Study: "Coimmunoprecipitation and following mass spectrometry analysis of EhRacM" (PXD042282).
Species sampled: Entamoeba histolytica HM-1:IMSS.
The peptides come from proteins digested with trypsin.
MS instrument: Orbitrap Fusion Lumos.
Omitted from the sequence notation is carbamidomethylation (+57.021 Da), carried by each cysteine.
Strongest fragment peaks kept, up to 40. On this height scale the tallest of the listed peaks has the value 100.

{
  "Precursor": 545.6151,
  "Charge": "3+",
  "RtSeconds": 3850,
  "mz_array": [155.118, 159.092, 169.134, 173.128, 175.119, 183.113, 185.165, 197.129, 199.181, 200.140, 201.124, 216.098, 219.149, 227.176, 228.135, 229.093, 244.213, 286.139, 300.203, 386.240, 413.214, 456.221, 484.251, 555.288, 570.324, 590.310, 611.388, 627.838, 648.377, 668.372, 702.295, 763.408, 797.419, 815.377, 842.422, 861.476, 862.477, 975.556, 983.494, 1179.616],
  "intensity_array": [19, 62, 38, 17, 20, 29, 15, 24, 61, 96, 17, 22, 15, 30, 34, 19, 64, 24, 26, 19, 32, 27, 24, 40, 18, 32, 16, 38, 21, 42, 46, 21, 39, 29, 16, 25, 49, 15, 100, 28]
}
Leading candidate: NLNNPVWELAAHEK
Est. probability: 99%
Modified residues: none; Explained intensity: 49%; Bond coverage: 8 of 13; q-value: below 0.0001; Protein's organism: Entamoeba histolytica; Neutral mass: 1633.823 Da
Annotated peaks:
| m/z | ion |
|---|---|
| 413.214 | y3 |
| 484.251 | y4 |
| 555.288 | y5 |
| 668.372 | y6 |
| 797.419 | y7 |
| 983.494 | y8 |
| 1179.616 | y10 |
| 590.310 | y10 2+ |
| 228.135 | b2 |
| 456.221 | b4 |
| 200.140 | a2 |
| 169.134 | internal PV-CO |
| 197.129 | internal PV |
| 229.093 | internal NN |
| 159.092 | W immonium |